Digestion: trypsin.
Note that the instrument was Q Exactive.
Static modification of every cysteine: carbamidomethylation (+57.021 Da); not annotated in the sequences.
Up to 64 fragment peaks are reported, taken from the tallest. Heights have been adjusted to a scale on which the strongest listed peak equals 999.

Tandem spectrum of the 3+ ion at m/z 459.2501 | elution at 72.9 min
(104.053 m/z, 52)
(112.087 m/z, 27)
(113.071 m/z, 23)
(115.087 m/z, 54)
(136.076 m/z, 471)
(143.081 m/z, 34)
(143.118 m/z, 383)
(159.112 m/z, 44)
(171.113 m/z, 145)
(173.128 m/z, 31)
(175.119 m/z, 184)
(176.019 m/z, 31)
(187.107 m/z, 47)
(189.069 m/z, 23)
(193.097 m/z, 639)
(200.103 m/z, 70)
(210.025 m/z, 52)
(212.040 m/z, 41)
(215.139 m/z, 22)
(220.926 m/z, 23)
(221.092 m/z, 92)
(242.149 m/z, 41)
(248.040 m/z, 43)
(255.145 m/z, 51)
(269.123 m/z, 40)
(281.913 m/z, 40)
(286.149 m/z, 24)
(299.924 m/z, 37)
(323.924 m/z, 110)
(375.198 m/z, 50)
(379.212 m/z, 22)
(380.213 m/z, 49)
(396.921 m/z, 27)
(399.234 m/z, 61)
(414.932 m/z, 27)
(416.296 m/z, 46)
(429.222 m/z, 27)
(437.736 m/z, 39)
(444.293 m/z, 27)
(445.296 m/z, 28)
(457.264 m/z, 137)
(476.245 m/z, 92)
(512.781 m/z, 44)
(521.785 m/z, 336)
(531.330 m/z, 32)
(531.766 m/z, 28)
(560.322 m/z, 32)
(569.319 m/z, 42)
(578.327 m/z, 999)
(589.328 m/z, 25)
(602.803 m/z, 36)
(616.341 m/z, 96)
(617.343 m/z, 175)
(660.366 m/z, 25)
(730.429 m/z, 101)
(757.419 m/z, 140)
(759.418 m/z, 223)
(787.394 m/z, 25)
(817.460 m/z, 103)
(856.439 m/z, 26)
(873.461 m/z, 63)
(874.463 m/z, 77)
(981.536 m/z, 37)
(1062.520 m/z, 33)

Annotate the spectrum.
112.087 [imm. R-NH3], 136.076 [imm. Y], 175.119 [y(1)], 193.097 [a(2)], 215.139 [int. LT], 221.092 [b(2)], 286.149 [y(2)-H2O], 375.198 [y(3)], 379.212 [y(7)++], 399.234 [int. LER], 457.264 [y(8)++], 476.245 [y(4)], 512.781 [y(9)-H2O++], 521.785 [y(9)++], 569.319 [y(10)-H2O++], 578.327 [y(10)++], 589.328 [y(5)], 660.366 [y(6)], 757.419 [y(7)]

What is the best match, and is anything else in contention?
GYLERPALTAER (confident)
Probable second peptide in the scan: AVAAGMNPMDLKR (3+), giving 171.113 [b(2)], 242.149 [b(3)], 416.296 [y(3)], 759.418 [y(6)], 873.461 [y(7)]